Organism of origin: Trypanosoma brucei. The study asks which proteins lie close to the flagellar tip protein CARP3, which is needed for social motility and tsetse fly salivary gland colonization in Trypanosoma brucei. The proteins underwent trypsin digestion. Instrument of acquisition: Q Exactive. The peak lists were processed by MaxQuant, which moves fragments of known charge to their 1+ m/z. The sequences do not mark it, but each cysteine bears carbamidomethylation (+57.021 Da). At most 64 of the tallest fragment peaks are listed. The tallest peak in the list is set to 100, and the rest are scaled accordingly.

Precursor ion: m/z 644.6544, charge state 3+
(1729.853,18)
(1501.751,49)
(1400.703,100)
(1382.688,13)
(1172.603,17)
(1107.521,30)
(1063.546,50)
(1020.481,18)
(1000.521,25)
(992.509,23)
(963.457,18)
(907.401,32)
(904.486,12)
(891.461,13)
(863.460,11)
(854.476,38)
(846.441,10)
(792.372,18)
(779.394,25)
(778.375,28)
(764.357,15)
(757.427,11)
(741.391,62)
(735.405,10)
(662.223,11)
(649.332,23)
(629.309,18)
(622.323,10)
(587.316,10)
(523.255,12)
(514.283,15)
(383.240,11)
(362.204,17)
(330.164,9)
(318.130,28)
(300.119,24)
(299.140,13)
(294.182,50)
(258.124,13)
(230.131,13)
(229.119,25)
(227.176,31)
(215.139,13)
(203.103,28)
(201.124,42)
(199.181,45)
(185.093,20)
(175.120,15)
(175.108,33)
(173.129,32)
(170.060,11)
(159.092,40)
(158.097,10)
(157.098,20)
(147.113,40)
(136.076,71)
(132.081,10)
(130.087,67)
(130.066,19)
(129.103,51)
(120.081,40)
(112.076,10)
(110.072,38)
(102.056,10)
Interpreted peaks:
- 147.113: y(1) +K
- 294.182: y(2) +F
- 523.255: y(4) +ND
- 622.323: y(5) +V
- 735.405: y(6) +L
- 863.460: y(7) +Q
- 1000.521: y(8) +H
- 1172.603: y(10) +TA
- 1400.703: y(12) +PM
- 1501.751: y(13) +T
- 1729.853: y(15) +DI
- 203.103: b(2) +TT
- 318.130: b(3) +D
- 629.309: b(6) +ITP
- 129.103: y(1)-H2O
- 130.087: y(1)-NH3
- 846.441: y(7)-NH3
- 1382.688: y(12)-H2O
- 185.093: b(2)-H2O
- 300.119: b(3)-H2O
- 175.108: a(2)
- 201.124: int. DI-CO
- 215.139: int. IT
- 229.119: int. DI
- 110.072: Imm-H
- 120.081: Imm-F
Rank 1: TTDITPMTAHQLVNDFK [99%]
Modified residues: none
Precursor error: -2.3 ppm
Share of listed intensity explained: 48%
Protein's organism: Trypanosoma brucei
Stretches of unproven order: T8-A9, N14-D15